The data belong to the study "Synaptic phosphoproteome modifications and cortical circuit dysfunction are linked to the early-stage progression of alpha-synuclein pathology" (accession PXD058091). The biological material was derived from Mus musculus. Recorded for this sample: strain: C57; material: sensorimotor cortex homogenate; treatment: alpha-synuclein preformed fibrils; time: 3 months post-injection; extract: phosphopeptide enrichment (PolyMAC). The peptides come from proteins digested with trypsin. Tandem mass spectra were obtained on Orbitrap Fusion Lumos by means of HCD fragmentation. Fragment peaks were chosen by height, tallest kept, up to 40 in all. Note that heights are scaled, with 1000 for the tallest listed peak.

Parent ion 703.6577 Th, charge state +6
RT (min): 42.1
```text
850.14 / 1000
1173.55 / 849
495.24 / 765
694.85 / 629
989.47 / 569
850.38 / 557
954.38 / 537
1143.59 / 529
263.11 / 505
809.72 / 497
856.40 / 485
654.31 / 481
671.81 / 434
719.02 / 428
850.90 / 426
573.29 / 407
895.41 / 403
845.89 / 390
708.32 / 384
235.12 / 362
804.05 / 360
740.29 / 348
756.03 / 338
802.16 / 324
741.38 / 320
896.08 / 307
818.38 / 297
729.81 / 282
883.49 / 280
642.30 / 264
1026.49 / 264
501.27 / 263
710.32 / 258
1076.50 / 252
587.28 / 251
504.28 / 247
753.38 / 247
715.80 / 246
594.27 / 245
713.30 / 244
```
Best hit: NPGSTNHIPFHEDSPC[+57.0215]GSQNSSEHSVIKPSPGDSSGNLSR (0.60) / other (0.40)
Peak annotations: 495.24 is y_10++ | 587.28 is y_12++ | 719.02 is y_21+++ | 809.72 is y_24+++ | 895.41 is y_26+++ | 989.47 is y_10 | 1076.50 is y_11 | 1173.55 is y_12